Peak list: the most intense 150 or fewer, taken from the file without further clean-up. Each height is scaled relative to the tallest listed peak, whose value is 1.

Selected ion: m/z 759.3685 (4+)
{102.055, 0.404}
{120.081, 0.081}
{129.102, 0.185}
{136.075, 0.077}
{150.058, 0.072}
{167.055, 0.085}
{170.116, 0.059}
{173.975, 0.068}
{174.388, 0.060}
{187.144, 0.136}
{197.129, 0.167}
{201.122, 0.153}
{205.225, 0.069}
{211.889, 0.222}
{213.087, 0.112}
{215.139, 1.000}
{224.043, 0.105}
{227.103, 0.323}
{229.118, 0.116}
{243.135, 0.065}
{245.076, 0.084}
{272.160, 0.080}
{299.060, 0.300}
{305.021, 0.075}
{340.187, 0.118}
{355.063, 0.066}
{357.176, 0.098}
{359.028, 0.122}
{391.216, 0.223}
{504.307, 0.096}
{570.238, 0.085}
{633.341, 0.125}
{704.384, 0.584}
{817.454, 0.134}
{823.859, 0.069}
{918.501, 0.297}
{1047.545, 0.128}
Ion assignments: none made
Peptide call: unidentified

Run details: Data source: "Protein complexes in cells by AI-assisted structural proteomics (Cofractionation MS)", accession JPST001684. The sample derives from Bacillus subtilis subsp. subtilis str. 168. Recorded for this sample: strain: 168. Digest: trypsin. For these measurements the instrument was Q Exactive.